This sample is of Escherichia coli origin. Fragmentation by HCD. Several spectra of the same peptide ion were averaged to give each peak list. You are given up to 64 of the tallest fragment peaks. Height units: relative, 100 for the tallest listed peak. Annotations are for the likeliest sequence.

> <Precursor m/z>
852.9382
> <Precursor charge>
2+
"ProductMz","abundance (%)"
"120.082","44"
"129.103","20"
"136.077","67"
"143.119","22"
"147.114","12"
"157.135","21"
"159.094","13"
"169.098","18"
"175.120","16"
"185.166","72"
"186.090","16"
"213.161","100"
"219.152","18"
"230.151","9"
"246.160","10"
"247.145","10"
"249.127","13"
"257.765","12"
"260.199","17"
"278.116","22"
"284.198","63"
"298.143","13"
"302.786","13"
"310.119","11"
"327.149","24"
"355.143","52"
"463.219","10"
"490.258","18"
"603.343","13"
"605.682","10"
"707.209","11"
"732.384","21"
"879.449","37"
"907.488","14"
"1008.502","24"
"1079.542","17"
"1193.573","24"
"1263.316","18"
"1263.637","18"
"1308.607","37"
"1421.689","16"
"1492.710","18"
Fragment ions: 147.11: y1 +K | 260.20: y2 +L | 490.26: y4 +DD | 603.34: y5 +L | 732.38: y6 +E | 879.45: y7 +F | 1008.50: y8 +E | 1079.54: y9 +A | 1193.57: y10 +N | 1308.61: y11 +D | 1421.69: y12 +L | 1492.71: y13 +A | 213.16: b2 +VL | 284.20: b3 +A | 129.10: y1-H2O | 185.17: a2 | 186.09: internal NA | 120.08: Imm-F
Match: VLALDNAEFELDDLK
Confidence in the match: secure, 99%
PTMs: none; Molecular formula: C76H121N17O27; Monoisotopic mass: 1703.8618 Da; Share of listed intensity explained: 56%; Protein match: Protein Smg (smg, P0A828); Protein positions: 110-124